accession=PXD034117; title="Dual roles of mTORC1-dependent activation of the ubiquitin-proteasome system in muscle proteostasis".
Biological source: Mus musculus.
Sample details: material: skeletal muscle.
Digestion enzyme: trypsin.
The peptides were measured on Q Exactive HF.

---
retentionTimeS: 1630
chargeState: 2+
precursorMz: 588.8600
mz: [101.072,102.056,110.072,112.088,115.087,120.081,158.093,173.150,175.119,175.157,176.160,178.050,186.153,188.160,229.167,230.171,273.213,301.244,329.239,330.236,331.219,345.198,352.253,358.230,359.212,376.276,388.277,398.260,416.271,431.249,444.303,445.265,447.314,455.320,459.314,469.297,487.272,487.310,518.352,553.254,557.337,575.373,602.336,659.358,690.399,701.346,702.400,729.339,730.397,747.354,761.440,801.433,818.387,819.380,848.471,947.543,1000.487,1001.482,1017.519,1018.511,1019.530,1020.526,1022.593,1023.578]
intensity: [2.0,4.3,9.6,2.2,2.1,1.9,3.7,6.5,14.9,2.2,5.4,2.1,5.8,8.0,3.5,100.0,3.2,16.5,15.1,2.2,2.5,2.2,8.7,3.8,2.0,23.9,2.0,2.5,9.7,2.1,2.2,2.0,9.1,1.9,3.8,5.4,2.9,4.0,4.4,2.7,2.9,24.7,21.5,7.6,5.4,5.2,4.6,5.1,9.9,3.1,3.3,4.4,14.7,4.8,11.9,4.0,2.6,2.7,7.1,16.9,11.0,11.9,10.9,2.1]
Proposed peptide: [TMT6plex]-VSADGAAK[TMT6plex]
Confidence in the match: 0.90
PTMs: a TMT 6/10/11-plex tag on the N-terminus and a TMT 6/10/11-plex tag on K8
Molecular formula: C45[13C]8H91N11[15N]2O16
Monoisotopic mass: 1175.6916 Da
Precursor mass error: +11.8 ppm
Protein: Non-histone chromosomal protein HMG-14 (Hmgn1, P18608)
Measured neutral mass: 1175.705 Da
Order not fixed by the main ion series: none
Labelled peaks: 376.276 [y1]; 447.314 [y2]; 518.352 [y3]; 575.373 [y4]; 690.399 [y5]; 761.440 [y6]; 848.471 [y7]; 329.239 [b1]; 416.271 [b2]; 487.310 [b3]; 602.336 [b4]; 659.358 [b5]; 730.397 [b6]; 801.433 [b7]; 398.260 [b2-18]; 469.297 [b3-18]; 301.244 [a1]; 388.277 [a2]; 459.314 [a3]; 702.400 [a6]; 230.171 [tag ion]